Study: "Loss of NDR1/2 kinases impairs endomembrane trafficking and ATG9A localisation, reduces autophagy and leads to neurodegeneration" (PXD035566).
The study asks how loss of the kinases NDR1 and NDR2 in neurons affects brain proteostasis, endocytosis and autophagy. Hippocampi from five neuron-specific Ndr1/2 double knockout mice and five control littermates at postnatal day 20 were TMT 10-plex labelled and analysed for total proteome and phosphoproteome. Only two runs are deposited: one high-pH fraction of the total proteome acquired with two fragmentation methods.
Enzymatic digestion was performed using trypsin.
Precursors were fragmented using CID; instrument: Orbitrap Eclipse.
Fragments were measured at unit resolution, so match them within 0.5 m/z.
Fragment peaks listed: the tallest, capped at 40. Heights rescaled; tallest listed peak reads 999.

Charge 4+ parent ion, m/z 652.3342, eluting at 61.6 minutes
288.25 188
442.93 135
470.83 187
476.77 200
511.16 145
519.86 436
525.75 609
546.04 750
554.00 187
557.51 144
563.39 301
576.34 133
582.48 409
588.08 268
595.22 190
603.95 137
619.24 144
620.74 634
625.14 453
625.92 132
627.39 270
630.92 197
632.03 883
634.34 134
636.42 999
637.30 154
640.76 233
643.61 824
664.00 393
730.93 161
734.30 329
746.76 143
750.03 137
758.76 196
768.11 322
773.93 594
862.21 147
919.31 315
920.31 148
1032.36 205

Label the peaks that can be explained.
y2 288.25
y4 546.04
y6 734.30
y7 862.21
y8 919.31
y9 1032.36
y11++ 640.76
y13++ 758.76
b8++ 595.22
b9++ 664.00
b10+++ 476.77
b11+++ 525.75
b12+++ 563.39
b13+++ 582.48
b14+++ 625.14
b18+++ 773.93
b3-NH3 511.16
y8 iso1 920.31

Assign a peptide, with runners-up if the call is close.
(tmt)-LGQYRNEVHTM(ox)LGQSTEEIR
Confidence in the match: 99%
Runners-up: nothing close

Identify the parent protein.
Apolipoprotein E (Apoe, P08226), residues 125 to 144.